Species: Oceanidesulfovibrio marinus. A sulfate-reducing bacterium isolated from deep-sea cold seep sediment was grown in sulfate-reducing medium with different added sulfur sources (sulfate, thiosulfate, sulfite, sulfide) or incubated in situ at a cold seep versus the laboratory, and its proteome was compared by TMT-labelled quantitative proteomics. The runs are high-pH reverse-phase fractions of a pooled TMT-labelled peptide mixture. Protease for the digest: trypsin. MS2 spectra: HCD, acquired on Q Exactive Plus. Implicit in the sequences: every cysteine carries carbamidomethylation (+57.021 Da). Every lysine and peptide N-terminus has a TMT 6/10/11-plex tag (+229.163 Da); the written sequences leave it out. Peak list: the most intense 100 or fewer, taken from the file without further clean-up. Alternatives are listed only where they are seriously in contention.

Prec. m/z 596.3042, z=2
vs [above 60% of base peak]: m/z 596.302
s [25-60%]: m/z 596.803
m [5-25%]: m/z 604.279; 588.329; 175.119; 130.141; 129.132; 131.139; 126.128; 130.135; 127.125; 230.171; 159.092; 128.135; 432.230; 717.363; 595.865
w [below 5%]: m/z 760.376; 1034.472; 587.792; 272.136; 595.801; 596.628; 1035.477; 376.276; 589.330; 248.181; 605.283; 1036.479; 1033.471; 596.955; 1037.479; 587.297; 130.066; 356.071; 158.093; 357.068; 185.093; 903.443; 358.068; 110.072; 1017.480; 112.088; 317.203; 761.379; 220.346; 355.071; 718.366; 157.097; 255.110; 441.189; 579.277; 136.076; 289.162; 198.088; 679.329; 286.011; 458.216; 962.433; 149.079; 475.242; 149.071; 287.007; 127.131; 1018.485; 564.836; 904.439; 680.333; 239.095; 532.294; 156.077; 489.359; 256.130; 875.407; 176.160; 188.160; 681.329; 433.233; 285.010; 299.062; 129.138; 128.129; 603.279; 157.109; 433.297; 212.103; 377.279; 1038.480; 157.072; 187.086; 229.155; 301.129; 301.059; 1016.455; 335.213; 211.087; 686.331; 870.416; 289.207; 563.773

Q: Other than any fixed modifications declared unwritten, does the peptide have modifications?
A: No, there is none to report.

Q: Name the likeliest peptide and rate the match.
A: SDGDIWNR [0.99]

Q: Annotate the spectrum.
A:
* 112.088 = imm(R-NH3)
* 126.128 = reporter
* 127.125 = reporter
* 127.131 = reporter
* 128.129 = reporter
* 128.135 = reporter
* 129.132 = reporter
* 129.138 = reporter
* 130.135 = reporter
* 130.141 = reporter
* 131.139 = reporter
* 157.109 = y(1)-H2O
* 158.093 = y(1)-NH3
* 159.092 = imm(W)
* 175.119 = y(1)
* 230.171 = cleaved tag
* 272.136 = y(2)-NH3
* 289.162 = y(2)
* 289.207 = a(1)
* 301.129 = internal WN
* 317.203 = b(1)
* 432.230 = b(2)
* 433.233 = b(2) isotope
* 458.216 = y(3)-NH3
* 475.242 = y(3)
* 587.297 = precursor-H2O++
* 587.792 = precursor-NH3++
* 588.329 = y(4)
* 589.330 = y(4) isotope
* 596.302 = precursor++
* 596.803 = precursor++ isotope
* 604.279 = b(4)
* 605.283 = b(4) isotope
* 686.331 = y(5)-NH3
* 717.363 = b(5)
* 718.366 = b(5) isotope
* 760.376 = y(6)
* 761.379 = y(6) isotope
* 875.407 = y(7)
* 903.443 = b(6)
* 904.439 = b(6) isotope
* 1017.480 = b(7)
* 1018.485 = b(7) isotope

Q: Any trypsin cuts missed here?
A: No missed sites.

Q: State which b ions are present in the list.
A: b1, b2, b4, b5, b6 and b7.